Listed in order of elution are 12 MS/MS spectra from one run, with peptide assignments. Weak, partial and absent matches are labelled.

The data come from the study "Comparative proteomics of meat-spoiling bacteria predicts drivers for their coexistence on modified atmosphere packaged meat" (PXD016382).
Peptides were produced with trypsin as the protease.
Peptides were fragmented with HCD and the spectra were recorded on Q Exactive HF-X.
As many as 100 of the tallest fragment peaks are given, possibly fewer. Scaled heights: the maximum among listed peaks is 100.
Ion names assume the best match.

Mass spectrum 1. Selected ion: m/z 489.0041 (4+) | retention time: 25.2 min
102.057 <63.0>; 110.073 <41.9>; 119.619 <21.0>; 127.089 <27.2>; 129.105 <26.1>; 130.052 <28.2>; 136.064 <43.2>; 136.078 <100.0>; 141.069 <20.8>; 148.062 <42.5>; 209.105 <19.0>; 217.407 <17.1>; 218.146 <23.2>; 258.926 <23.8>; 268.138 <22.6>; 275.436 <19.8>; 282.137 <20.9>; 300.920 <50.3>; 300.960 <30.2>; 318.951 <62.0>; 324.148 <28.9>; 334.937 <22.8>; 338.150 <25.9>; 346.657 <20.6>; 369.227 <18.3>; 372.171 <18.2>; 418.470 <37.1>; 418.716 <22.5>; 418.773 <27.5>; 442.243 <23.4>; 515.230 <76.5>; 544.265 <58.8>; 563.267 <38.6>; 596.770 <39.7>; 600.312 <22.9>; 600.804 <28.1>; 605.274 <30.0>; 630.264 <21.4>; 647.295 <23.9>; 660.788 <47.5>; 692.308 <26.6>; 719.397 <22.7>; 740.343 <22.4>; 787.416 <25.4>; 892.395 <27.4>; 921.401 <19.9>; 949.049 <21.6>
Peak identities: nothing assigned
Best match: not identified

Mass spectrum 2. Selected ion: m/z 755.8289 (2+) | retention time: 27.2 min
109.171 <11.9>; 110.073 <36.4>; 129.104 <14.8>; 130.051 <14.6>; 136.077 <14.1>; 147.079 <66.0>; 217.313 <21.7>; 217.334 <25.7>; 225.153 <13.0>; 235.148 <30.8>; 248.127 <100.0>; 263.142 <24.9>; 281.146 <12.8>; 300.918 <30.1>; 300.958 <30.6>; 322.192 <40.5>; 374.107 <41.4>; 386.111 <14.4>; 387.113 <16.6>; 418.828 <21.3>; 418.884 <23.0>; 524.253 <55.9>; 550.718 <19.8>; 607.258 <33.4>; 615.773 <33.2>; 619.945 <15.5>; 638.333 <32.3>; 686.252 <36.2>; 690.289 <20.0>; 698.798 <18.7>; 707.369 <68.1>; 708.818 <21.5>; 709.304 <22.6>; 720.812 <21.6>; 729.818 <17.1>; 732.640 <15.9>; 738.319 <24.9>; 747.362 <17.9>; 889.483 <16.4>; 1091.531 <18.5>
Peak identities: nothing assigned
Best match: no confident match

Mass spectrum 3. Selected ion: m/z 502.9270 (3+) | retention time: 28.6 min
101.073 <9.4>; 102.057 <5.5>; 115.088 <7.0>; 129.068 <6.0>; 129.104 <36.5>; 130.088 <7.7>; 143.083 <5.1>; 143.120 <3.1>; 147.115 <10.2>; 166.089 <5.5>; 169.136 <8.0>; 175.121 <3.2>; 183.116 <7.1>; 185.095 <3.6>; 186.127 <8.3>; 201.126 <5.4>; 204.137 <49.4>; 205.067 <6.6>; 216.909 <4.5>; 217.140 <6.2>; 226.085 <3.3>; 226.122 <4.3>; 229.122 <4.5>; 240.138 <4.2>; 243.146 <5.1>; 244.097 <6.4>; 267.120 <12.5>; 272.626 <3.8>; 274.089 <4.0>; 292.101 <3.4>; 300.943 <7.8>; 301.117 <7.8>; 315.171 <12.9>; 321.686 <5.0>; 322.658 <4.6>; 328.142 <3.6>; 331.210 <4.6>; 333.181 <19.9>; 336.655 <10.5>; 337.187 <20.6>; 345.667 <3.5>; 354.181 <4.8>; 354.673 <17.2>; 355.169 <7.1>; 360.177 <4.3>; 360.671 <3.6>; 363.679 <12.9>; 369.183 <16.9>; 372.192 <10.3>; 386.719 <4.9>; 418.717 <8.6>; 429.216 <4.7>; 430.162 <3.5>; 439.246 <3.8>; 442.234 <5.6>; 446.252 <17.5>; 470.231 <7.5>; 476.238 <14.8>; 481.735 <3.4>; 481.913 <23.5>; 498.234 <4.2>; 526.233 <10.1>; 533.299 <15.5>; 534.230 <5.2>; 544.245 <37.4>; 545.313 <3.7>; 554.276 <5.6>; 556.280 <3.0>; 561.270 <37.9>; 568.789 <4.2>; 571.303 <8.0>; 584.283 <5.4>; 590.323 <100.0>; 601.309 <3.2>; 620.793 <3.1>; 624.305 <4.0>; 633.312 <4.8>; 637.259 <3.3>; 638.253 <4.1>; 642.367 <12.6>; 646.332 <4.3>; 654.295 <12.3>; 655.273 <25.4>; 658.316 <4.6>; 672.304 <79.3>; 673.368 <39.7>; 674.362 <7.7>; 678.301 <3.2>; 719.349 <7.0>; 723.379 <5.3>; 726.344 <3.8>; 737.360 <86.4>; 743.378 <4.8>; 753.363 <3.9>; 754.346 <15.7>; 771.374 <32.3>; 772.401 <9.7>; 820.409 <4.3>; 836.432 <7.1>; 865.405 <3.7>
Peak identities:
| m/z | ion |
|---|---|
| 129.104 | y1-H2O |
| 147.115 | y1 |
| 130.088 | y1-NH3 |
| 115.088 | a2 |
| 442.234 | b5 |
| 102.057 | imm. E |
| 723.379 | y6 |
| 143.083 | b2 |
| 633.312 | y11^2 |
| 568.789 | y10^2 |
| 624.305 | y11-H2O^2 |
| 601.309 | y11-CH4SO^2 |
| 556.280 | b6 |
Best match: AAVEANDIEAM(ox)KTK (25%); else AAVEANDLEAM(ox)KTK (25%); else other (50%)
Further peaks fit a co-eluting peptide: KNEGDQVM(ox)GSLEGK/3 at m/z 503.25, with y2 204.137, b2 243.146, y3 333.181, b3 372.192, b4 429.216, y5 533.299, b5 544.245, y6 590.323, b6 672.304, y7 737.360, b7 771.374, y8 836.432

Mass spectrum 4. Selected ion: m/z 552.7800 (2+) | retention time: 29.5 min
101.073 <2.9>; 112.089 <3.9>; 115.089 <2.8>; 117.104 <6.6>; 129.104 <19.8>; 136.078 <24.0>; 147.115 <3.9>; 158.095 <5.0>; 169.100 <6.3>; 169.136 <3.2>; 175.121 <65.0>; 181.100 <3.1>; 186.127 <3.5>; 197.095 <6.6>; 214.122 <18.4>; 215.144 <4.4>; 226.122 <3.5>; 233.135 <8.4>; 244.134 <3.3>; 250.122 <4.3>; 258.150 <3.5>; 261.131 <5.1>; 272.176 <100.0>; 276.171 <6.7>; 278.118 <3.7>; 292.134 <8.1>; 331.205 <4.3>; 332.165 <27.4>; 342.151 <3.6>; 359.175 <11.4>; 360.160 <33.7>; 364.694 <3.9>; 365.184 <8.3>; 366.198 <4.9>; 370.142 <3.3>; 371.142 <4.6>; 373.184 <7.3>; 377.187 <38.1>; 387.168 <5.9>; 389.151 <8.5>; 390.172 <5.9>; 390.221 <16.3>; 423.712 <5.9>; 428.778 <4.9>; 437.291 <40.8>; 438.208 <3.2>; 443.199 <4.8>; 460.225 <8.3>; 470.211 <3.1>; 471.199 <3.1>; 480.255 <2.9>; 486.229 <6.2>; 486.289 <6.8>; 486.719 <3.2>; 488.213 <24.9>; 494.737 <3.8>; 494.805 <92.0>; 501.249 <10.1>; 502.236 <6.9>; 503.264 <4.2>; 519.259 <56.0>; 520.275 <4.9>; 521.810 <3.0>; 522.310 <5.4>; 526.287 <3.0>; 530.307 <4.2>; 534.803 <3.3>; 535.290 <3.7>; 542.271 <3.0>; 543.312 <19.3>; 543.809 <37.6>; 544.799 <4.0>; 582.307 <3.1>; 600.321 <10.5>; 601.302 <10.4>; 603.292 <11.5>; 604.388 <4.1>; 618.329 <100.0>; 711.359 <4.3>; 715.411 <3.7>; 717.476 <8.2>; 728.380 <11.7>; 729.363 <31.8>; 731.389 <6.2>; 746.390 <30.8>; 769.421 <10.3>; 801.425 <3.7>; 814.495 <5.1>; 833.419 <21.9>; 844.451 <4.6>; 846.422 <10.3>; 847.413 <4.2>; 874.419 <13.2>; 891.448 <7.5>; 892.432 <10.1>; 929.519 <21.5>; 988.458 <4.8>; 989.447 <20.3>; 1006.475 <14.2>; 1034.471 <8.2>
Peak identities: nothing assigned
Best match: unassigned

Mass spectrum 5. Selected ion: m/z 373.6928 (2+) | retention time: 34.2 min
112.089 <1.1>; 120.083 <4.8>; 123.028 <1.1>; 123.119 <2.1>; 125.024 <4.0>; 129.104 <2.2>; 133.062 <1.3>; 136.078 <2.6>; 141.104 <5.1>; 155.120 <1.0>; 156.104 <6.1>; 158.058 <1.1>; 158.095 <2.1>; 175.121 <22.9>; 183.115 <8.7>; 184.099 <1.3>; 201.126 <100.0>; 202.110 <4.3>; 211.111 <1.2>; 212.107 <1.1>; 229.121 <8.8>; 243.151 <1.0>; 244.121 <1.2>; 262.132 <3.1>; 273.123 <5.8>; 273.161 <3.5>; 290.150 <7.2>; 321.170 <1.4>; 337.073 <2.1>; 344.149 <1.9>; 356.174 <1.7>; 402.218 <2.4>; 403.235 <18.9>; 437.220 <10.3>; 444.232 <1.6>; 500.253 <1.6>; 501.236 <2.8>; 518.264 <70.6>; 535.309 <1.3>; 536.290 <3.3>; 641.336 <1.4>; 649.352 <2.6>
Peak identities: nothing assigned
Best match: no confident match

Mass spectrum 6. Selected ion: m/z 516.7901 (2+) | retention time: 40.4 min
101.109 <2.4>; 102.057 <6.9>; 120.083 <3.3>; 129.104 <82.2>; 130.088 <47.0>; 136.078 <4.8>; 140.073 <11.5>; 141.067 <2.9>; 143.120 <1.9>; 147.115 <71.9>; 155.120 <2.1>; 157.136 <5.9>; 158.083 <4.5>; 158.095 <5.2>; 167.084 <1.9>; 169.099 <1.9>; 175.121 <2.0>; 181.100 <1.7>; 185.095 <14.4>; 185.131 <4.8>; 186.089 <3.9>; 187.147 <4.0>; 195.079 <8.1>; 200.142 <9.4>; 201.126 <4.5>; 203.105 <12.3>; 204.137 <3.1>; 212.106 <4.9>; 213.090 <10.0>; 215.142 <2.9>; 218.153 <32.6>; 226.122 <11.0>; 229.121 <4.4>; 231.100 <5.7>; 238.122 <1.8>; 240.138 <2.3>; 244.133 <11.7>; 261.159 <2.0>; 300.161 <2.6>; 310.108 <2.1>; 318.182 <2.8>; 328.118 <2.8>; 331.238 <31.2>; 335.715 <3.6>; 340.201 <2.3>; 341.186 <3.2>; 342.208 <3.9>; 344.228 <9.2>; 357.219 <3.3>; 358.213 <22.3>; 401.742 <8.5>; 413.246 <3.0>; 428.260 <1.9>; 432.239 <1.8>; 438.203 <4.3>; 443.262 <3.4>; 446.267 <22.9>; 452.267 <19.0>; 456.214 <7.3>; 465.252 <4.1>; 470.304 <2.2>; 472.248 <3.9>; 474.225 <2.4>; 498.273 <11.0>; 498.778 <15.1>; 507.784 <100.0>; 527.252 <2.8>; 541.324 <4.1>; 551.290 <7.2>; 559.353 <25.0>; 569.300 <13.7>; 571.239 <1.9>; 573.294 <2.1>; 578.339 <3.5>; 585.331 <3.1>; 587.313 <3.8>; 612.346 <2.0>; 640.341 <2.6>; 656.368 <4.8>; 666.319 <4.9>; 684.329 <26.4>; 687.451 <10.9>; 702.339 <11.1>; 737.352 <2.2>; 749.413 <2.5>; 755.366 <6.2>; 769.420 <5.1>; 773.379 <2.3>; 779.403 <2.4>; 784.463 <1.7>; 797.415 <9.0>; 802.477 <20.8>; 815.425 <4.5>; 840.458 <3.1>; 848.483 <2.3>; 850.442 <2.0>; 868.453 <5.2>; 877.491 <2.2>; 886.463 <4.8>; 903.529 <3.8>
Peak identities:
| m/z | ion |
|---|---|
| 507.784 | precursor-H2O^2 |
| 129.104 | y1-H2O |
| 147.115 | y1 |
| 130.088 | y1-NH3 |
| 218.153 | y2 |
| 331.238 | y3 |
| 684.329 | b6-H2O |
| 559.353 | y5 |
| 702.339 | b6 |
| 200.142 | y2-H2O |
| 797.415 | b7-H2O |
| 456.214 | b4-H2O |
| 102.057 | imm. E |
| 157.136 | int. LA-CO |
| 868.453 | b8-H2O |
| 185.131 | int. LA |
| 886.463 | b8 |
| 201.126 | y2-NH3 |
| 815.425 | b7 |
| 229.121 | int. VE |
| 342.208 | int. VEL |
| 413.246 | int. VELA |
| 474.225 | b4 |
| 101.109 | imm. K |
| 573.294 | b5 |
Best match: DEKTVELAK (45%); else EDKTVELAK (15%); else DETKVELAK (10%); else other (30%)

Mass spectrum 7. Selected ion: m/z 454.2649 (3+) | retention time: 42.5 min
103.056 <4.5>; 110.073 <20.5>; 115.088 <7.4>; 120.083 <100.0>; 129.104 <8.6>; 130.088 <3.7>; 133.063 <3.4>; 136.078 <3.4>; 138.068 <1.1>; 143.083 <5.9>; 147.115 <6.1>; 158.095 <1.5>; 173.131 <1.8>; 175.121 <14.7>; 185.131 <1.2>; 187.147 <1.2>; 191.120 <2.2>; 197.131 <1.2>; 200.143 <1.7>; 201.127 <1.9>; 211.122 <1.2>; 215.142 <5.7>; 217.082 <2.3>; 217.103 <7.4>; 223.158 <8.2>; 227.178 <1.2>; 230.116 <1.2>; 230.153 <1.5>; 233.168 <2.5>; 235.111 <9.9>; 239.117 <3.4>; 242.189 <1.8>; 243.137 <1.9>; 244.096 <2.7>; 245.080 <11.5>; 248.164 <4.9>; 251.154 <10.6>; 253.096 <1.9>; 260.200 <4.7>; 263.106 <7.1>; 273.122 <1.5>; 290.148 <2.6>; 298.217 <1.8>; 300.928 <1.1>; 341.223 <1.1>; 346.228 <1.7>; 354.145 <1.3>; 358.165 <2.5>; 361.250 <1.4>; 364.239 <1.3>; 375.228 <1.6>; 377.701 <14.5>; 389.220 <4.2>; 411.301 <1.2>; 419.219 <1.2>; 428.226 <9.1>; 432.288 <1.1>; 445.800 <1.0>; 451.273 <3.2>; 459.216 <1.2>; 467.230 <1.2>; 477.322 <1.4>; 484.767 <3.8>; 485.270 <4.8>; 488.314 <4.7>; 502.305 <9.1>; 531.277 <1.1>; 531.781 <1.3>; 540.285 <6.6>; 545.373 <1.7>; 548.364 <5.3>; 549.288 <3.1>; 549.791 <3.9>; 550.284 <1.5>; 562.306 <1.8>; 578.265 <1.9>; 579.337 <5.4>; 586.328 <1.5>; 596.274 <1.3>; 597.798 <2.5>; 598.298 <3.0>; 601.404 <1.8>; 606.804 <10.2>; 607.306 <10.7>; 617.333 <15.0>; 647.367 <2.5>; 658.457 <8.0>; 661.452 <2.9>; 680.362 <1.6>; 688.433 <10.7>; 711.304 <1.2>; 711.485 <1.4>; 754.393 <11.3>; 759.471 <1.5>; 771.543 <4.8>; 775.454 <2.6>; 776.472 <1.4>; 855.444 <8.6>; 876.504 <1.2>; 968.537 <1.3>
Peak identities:
| m/z | ion |
|---|---|
| 175.121 | y1 |
| 579.337 | y4 |
| 136.078 | imm. Y |
| 451.273 | y3 |
| 244.096 | b2 |
| 775.454 | y6 |
| 562.306 | y4-NH3 |
| 586.328 | b5 |
| 158.095 | y1-NH3 |
| 876.504 | y7 |
Best match: DQLKTPVQYLR (75%); else other (25%)
Further peaks fit a co-eluting peptide: HLLLALTK/2 at m/z 454.81, with y1 147.115, y2 248.164, b2 251.154, y3 361.250, b3 364.239, y4 432.288, b4 477.322, y5 545.373, b5 548.364, y6 658.457, b6 661.452, y7 771.543

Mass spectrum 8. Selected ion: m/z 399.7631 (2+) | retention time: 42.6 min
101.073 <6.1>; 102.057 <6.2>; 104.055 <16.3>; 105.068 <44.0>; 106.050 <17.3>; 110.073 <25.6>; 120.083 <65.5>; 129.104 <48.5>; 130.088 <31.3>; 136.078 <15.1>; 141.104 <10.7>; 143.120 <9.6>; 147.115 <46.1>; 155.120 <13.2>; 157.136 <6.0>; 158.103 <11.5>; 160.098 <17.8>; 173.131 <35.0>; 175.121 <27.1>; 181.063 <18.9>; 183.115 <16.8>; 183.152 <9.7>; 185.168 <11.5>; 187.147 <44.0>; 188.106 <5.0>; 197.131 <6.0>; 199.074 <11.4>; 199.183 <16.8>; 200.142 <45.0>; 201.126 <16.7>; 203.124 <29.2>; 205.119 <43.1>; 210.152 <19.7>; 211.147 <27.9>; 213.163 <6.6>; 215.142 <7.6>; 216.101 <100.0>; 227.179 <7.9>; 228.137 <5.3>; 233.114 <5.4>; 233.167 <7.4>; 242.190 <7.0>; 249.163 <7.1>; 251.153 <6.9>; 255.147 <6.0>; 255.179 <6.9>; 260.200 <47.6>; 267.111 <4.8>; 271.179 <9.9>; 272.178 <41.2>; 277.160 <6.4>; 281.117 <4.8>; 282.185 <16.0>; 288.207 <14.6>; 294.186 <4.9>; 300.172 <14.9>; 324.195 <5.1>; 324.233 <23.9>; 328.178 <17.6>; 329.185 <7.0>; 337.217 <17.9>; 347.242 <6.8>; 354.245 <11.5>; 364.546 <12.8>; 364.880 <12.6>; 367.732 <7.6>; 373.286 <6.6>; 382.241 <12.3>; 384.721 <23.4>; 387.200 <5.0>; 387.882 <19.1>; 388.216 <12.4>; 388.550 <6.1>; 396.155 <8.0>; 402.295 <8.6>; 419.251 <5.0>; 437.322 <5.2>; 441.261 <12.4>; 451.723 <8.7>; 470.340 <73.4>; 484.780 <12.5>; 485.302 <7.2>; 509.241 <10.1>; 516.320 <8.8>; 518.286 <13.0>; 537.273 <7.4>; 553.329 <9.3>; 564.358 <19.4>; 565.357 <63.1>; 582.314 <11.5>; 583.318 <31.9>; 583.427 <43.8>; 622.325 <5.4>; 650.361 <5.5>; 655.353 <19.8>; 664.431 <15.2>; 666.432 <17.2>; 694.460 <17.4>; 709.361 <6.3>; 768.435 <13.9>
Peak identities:
| m/z | ion |
|---|---|
| 216.101 | b2 |
| 470.340 | y4 |
| 129.104 | y1-H2O |
| 260.200 | y2 |
| 147.115 | y1 |
| 583.427 | y5 |
| 130.088 | y1-NH3 |
| 324.233 | int. IPL |
| 694.460 | y6-NH3 |
| 199.074 | b2-NH3 |
| 242.190 | y2-H2O |
| 329.185 | b3 |
| 373.286 | y3 |
| 101.073 | imm. Q |
| 188.106 | a2 |
Best match: SQIPLLK (85%); else other (15%)
Theoretical neutral mass: 797.5011 Da | Backbone bonds with an ion: 5 of 6 | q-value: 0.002 | Protein match: Ribonuclease HIII (rnhC, A0AAW8RFX8)

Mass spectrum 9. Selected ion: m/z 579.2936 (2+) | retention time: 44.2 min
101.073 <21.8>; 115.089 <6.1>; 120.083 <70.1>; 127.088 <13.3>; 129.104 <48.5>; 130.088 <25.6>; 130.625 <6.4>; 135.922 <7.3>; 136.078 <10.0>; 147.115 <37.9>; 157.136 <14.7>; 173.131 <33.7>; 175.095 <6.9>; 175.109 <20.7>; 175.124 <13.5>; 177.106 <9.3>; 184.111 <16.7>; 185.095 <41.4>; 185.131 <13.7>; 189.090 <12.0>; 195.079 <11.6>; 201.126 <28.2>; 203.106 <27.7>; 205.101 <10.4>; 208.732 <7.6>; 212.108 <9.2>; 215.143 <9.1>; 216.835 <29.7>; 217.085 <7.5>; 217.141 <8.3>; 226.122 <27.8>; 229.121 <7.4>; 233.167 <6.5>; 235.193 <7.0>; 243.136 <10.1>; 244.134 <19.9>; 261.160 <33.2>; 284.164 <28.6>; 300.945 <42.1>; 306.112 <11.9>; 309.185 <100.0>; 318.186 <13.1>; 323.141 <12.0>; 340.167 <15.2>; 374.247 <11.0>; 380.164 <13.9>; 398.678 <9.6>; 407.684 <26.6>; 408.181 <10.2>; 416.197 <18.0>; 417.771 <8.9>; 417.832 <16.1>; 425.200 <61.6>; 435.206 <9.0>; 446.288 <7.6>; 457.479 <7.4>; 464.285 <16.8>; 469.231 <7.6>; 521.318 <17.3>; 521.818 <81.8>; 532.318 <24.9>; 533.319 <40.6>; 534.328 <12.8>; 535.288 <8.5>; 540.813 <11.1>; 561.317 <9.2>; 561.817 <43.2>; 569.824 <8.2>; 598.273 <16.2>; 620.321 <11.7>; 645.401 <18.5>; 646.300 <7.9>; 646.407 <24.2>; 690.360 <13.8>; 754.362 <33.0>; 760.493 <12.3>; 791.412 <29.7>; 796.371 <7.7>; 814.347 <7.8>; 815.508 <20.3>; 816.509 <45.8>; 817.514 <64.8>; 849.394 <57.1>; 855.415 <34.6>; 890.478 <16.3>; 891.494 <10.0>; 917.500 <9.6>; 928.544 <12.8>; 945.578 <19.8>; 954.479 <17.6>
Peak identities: nothing assigned
Best match: unassigned

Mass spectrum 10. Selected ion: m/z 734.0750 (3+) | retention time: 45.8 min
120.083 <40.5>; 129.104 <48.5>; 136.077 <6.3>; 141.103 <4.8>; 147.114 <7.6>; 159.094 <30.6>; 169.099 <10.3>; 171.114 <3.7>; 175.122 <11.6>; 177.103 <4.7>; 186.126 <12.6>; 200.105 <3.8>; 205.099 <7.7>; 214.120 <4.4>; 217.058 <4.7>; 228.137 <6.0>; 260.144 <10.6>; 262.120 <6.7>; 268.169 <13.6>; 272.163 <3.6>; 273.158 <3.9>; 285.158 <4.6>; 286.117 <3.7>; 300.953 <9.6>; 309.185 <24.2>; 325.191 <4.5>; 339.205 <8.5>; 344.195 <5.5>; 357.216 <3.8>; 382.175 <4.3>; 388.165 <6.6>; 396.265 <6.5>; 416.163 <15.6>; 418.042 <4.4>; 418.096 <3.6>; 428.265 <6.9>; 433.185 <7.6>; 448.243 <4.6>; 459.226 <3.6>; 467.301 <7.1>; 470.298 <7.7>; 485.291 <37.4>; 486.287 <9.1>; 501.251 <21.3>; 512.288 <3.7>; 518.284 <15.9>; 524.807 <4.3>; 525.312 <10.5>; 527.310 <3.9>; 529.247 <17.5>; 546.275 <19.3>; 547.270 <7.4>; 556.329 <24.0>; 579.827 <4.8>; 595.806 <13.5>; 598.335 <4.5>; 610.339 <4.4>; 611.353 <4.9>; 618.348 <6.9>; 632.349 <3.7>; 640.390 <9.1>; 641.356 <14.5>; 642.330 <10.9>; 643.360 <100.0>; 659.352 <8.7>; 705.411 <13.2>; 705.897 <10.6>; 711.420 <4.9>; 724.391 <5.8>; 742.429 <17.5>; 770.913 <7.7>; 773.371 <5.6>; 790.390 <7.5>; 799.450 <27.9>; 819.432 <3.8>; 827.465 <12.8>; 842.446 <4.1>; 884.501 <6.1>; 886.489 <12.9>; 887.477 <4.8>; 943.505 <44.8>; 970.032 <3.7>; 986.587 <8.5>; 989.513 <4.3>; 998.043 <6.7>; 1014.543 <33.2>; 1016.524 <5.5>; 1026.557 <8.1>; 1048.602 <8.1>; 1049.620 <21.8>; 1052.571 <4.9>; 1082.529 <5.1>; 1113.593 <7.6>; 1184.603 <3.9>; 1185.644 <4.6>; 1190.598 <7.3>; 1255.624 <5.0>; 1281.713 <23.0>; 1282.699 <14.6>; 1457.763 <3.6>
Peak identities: nothing assigned
Best match: unidentified
Part of the spectrum fits: FGGGNILMKPAVAGSGVSAGGPVR/3 at m/z 733.74, with b2 205.099, b3 262.120, b5 433.185, b7 659.352, b8 790.390, b12 1185.644, b16 1457.763

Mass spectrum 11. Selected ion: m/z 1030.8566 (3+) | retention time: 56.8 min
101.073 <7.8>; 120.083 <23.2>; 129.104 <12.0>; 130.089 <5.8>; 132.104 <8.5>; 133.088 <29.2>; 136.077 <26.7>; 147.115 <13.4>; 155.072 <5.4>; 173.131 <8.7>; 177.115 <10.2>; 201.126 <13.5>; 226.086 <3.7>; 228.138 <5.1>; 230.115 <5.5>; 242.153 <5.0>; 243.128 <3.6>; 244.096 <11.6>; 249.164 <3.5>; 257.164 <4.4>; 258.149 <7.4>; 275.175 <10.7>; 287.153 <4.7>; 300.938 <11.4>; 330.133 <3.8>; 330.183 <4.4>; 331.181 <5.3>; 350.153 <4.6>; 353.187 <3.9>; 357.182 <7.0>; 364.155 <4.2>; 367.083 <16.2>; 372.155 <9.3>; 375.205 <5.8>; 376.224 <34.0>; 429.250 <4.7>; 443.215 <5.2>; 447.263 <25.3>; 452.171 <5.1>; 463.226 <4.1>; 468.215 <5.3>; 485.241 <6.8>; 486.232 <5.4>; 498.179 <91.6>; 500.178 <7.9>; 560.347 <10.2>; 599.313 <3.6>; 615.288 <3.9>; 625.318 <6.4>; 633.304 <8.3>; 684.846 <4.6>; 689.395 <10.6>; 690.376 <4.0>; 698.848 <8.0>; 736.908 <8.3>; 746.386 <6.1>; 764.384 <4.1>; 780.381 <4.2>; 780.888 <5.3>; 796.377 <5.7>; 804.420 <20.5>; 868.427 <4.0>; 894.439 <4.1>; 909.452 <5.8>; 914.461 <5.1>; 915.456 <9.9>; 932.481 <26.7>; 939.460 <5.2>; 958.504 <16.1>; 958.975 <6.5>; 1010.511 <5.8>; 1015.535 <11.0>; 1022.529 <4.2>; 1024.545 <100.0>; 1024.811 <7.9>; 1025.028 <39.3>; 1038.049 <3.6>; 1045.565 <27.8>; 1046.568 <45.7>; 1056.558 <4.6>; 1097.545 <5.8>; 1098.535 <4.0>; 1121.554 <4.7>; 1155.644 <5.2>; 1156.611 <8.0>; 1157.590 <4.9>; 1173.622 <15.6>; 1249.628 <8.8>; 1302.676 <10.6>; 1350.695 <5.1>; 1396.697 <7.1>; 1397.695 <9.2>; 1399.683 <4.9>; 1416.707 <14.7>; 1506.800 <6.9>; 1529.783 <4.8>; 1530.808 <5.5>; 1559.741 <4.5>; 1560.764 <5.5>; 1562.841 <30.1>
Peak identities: nothing assigned
Best match: no peptide assigned

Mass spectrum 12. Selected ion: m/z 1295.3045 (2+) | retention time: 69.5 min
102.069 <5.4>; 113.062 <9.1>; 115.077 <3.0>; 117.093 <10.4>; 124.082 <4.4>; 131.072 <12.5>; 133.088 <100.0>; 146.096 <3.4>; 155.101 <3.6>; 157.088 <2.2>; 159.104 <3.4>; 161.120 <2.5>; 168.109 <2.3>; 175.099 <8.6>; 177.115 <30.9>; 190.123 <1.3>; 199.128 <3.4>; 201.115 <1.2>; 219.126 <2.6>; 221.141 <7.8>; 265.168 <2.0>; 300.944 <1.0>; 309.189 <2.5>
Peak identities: nothing assigned
Best match: no confident match